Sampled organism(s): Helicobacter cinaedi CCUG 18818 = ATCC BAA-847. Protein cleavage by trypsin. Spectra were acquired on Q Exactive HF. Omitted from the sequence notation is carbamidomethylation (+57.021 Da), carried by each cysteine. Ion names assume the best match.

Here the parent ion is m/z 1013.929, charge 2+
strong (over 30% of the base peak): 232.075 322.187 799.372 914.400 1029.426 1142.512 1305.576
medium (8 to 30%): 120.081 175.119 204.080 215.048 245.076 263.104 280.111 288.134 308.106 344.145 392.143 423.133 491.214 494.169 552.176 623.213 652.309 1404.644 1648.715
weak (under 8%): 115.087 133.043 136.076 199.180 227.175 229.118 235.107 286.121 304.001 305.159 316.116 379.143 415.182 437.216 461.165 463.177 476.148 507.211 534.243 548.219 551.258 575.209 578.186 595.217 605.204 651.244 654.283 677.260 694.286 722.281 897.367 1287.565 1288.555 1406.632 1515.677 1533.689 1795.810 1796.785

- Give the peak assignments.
  y10	1305.576
y2	322.187
b2	232.075
y8	1029.426
y9	1142.512
y6	799.372
y7	914.400
y11	1404.644
imm. F	120.081
internal CFD	423.133
internal FDE	392.143
internal FD	263.104
b4	494.169
internal DEV	344.145
a2	204.080
b5	623.213
y1	175.119
y5	652.309
internal CFDE	552.176
y13	1648.715
internal CF-CO	280.111
internal FDEV	491.214
internal DE	245.076
internal CF	308.106
b3	379.143
y4	551.258
y12	1533.689
b6	722.281
imm. C(cam)	133.043
internal FD-CO	235.107
y10-NH3	1288.555
a5	595.217
b5-H2O	605.204
imm. Y	136.076
y3	437.216
a6	694.286
internal DEVY	507.211
y2-NH3	305.159
y12-H2O	1515.677
internal EV	229.118
y7-NH3	897.367
y10-H2O	1287.565

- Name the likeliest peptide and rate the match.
  ACFDEVYIDDFTNDFR (very strong, 99%)